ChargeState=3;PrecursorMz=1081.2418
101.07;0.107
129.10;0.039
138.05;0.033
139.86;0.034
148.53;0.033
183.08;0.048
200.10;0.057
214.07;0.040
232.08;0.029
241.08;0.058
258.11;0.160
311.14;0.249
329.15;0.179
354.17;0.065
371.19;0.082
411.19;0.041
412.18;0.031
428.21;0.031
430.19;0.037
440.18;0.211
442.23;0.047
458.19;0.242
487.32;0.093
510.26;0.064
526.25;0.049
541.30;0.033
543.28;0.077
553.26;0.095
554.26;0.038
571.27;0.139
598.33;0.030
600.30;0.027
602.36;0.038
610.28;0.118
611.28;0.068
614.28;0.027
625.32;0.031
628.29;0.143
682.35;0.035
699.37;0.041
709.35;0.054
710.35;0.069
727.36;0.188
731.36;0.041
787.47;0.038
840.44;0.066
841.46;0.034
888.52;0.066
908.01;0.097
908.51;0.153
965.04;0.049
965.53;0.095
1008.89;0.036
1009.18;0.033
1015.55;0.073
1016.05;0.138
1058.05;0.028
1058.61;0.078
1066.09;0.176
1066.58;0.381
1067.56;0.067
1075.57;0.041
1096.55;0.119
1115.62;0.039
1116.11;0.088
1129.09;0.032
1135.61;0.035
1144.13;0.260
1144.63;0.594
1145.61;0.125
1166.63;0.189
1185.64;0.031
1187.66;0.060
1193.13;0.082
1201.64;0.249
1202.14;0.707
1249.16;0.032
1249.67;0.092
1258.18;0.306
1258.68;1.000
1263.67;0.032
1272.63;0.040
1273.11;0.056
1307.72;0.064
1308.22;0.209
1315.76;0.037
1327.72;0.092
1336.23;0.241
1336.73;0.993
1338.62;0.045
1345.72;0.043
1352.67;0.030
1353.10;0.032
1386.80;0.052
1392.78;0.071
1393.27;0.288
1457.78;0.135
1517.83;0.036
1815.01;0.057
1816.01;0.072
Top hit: EAQELGVLDGVTTNPSLMAKEGITGKDNILK (0.99)
Elemental formula: C139H237N37O49S | Calculated monoisotopic mass: 3240.6912 Da | Error: +3.8 ppm | Bonds covered: 21 of 30 | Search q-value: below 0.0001 | Residues the ladder does not order: E1-Q3, P15-L17, G22-I23, G25-K26, N28-K31
Peak annotations: 101.07 = imm(Q), 129.10 = y1-H2O+, 183.08 = b2-H2O+, 311.14 = b3-H2O+, 329.15 = b3+, 371.19 = QEL internal, 428.21 = QELG internal, 430.19 = a4+, 440.18 = b4-H2O+, 442.23 = AQEL internal, 458.19 = b4+, 487.32 = y4+, 543.28 = a5+, 553.26 = b5-H2O+, 571.27 = b5+, 602.36 = y5+, 610.28 = b6-H2O+, 611.28 = b6-NH3+, 628.29 = b6+, 699.37 = a7+, 709.35 = b7-H2O+, 710.35 = b7-NH3+, 727.36 = b7+, 787.47 = y7+, 840.44 = b8+, 888.52 = y8+, 908.01 = y17++, 908.51 = y17++ iso1, 965.04 = y18++, 1015.55 = y19++, 1016.05 = y19++ iso1, 1058.61 = y10+, 1066.09 = y20++, 1075.57 = precursor-NH3+++, 1115.62 = y21++, 1135.61 = y22-NH3++, 1144.13 = y22++, 1144.63 = y22++ iso1, 1187.66 = y11+, 1193.13 = y23-NH3++, 1201.64 = y23++, 1249.16 = y24-H2O++, 1249.67 = y24-NH3++, 1258.18 = y24++, 1307.72 = y25++, 1315.76 = y12+, 1327.72 = y26-NH3++, 1336.23 = y26++, 1386.80 = y13+, 1392.78 = y27++, 1517.83 = y14+, 1815.01 = y17+, 1816.01 = y17+ iso1

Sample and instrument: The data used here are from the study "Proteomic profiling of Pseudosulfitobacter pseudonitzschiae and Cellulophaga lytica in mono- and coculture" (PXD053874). Species in the dataset: Cellulophaga lytica and Pseudosulfitobacter pseudonitzschiae. Sample conditions: material: cells from agar colonies; medium: RMAR agar (1.2% agar). Cleavage enzyme: trypsin. Instrument = Orbitrap Exploris 480; fragmentation = HCD.